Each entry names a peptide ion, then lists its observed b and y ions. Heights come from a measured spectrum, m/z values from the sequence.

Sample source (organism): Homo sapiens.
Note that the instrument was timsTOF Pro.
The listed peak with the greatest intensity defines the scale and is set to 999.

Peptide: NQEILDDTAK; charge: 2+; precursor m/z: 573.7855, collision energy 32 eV
243.109 363 b2
319.198 636 y3
372.151 422 b3
434.225 487 y4
485.235 513 b4
549.251 999 y5
662.336 422 y6
775.420 480 y7
904.462 441 y8

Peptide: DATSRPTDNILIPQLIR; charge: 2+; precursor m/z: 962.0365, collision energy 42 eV
531.252 973 b5
626.398 704 y5
844.380 999 b8
958.422 869 b9
1079.693 599 y9
1184.591 87 b11

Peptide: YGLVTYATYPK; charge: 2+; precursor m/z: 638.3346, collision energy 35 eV
221.092 246 b2
244.166 949 y2
334.176 438 b3
407.229 212 y3
433.245 242 b4
508.277 259 y4
579.314 212 y5
697.356 30 b6
742.377 863 y6
843.425 999 y7
869.440 186 b8
942.493 803 y8
1055.577 136 y9
1112.599 305 y10